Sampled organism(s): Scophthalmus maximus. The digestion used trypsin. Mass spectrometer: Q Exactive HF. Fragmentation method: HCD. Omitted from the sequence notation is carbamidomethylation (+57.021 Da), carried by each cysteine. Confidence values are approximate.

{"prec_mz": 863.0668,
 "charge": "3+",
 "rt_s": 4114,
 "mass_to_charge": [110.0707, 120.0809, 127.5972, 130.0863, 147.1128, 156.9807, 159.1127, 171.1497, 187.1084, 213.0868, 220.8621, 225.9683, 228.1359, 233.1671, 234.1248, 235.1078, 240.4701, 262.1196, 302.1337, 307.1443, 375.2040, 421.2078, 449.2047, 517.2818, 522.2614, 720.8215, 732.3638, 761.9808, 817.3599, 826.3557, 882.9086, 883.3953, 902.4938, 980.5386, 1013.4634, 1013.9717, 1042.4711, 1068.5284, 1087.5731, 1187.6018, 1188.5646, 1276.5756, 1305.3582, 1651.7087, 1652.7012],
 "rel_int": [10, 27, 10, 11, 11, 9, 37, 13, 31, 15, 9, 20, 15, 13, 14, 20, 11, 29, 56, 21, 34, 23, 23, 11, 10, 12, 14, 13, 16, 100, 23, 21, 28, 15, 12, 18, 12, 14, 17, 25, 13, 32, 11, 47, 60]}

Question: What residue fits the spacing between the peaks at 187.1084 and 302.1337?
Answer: The gap amounts to 115.0253; the matching residue is aspartate (D) at residue mass 115.0269.

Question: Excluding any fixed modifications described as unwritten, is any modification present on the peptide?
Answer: None.

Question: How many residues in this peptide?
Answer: 21 residues.

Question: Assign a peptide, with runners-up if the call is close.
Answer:
#1 SVDFINFIPDYPHTEFTQECK - 0.99

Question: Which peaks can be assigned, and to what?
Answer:
y1: 147.1128
y2: 307.1443
y8: 1042.4711
y10: 1276.5756
y13: 1651.7087
y13²⁺: 826.3557
y14²⁺: 882.9086
y16²⁺: 1013.4634
b2: 187.1084
b3: 302.1337
b4: 449.2047
y1-NH3: 130.0863
y13-H2O²⁺: 817.3599
a2: 159.1127
a4: 421.2078
int. PD: 213.0868
int. IN: 228.1359
int. NF-CO: 234.1248
int. NF: 262.1196
int. FIN: 375.2040
imm. H: 110.0707
imm. F: 120.0809
y16²⁺ iso1: 1013.9717
y13 iso1: 1652.7012

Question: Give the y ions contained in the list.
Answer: y1, y2, y8, y10, y13, y14 and y16.

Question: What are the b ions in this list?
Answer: b2, b3 and b4.

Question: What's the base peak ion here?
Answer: Peak at m/z 826.3557, assigned y13²⁺: the last 13 residues (PDYPHTEFTQECK), charge 2+.